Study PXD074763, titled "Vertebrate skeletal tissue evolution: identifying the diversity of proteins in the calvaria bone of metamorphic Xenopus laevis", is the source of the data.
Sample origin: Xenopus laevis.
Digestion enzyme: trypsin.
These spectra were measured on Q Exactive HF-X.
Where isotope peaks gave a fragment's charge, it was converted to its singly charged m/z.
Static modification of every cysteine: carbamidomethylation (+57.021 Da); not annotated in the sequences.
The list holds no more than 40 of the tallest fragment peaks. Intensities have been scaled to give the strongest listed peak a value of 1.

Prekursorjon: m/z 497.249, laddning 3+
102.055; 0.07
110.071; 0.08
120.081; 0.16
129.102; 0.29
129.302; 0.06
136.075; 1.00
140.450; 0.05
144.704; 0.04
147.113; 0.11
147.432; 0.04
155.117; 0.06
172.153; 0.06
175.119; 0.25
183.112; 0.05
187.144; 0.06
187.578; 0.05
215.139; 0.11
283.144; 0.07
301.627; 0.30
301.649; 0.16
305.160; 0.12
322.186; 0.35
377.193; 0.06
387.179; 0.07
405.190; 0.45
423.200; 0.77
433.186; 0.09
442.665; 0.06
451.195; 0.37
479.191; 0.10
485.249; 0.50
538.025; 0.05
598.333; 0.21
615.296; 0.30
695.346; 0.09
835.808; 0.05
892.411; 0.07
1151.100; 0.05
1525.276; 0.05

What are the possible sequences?
KELEDYNIYFR [99%]

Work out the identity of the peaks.
175.119 → y1
322.186 → y2
485.249 → y3
598.333 → y4
615.296 → b5
305.160 → y2-NH3
695.346 → y5-NH3
102.055 → immonium E
120.081 → immonium F
136.075 → immonium Y

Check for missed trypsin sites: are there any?
1 skipped, after K1.

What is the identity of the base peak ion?
m/z 136.075 is immonium Y: the immonium ion of tyrosine.

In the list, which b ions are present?
b5.

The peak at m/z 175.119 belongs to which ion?
What appears at m/z 175.119 is y1, namely the last residue (R), charge 1+.